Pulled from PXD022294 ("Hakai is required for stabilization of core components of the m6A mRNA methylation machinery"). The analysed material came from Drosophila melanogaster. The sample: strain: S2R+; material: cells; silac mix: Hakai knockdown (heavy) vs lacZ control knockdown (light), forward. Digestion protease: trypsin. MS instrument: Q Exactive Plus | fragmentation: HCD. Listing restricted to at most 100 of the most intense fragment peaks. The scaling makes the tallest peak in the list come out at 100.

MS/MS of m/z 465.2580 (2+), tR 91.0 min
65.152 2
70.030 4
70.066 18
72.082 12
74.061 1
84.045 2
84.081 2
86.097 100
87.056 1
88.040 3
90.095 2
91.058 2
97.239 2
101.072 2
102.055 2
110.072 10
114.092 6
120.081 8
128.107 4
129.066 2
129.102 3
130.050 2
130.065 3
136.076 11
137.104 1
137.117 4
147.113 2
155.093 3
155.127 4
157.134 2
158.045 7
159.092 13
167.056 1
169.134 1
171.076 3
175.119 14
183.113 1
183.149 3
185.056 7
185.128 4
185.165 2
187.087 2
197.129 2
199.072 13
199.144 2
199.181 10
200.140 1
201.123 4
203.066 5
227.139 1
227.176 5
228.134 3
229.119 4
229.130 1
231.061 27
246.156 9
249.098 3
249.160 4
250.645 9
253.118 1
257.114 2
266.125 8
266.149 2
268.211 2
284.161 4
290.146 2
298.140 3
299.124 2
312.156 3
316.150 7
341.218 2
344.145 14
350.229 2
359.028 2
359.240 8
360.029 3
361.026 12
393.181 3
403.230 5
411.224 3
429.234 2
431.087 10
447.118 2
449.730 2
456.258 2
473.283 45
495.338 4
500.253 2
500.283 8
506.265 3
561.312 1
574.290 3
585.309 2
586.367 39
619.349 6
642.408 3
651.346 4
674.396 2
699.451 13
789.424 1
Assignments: 175.119 [y1], 246.156 [y2], 359.240 [y3], 473.283 [y4], 586.367 [y5], 699.451 [y6], 350.229 [y6 2+], 231.061 [b2], 344.145 [b3], 229.130 [y2-NH3], 88.040 [a1], 203.066 [a2], 316.150 [a3], 157.134 [int IA-CO], 185.128 [int IA], 199.181 [int LL-CO], 200.140 [int LN-CO], 201.123 [int DL-CO], 227.176 [int LL], 228.134 [int LN], 229.119 [int DL], 341.218 [int LLN], 86.097 [imm. L/I], 87.056 [imm. N]
Possible peptides: {"N[Deamidated]DLLNIAR": 0.98}
Mods: deamidation on N1
Chemical formula: C39H68N12O14
Matched intensity: 52%
Backbone bonds with an ion: 6 of 7
Protein's organism: Drosophila melanogaster
Measured neutral mass: 928.501 Da
Order not shown by the fragments: N1-D2